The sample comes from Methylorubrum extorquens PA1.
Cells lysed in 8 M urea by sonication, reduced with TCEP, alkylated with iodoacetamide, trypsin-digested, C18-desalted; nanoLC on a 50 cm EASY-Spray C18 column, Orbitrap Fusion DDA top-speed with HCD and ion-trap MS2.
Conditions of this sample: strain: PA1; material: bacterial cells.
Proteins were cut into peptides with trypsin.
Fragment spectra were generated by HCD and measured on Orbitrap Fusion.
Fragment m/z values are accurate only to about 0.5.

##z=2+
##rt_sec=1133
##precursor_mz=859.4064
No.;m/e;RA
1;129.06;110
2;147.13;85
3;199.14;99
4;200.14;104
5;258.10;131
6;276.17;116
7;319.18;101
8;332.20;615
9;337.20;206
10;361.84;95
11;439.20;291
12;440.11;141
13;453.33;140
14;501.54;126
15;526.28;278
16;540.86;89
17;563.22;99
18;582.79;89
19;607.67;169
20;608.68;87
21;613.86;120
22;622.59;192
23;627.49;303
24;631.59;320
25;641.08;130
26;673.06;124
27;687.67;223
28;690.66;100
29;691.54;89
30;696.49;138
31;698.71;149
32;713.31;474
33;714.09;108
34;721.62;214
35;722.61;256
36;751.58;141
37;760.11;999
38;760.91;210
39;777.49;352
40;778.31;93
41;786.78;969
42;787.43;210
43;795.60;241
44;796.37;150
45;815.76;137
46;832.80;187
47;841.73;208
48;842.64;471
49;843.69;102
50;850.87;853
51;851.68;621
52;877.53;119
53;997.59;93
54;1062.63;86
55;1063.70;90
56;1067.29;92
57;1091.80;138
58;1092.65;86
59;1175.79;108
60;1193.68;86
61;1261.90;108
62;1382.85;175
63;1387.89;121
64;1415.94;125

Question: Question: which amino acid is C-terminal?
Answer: Lysine (K)

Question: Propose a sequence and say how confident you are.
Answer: AQHGGRNPSWTSYEK - confident

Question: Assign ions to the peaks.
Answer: {"147.13": "y1", "276.17": "y2", "439.20": "y3", "526.28": "y4", "627.49": "y5", "997.59": "y8", "760.11": "y13 2+", "200.14": "b2", "337.20": "b3", "721.62": "b7", "1091.80": "b10", "786.78": "b14 2+", "319.18": "b3-H2O", "850.87": "precursor-H2O 2+", "1092.65": "b10 isotope"}

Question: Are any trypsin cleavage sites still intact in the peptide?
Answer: The chain stayed uncut after R6, which makes 1.

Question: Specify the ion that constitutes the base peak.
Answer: The signal at m/z 760.11 corresponds to y13 2+, namely the last 13 residues (HGGRNPSWTSYEK), charge 2+.

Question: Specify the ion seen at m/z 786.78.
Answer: m/z 786.78, ion b14 2+, the first 14 residues (AQHGGRNPSWTSYE), charge 2+.

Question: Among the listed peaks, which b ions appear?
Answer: b2, b3, b7, b10 and b14.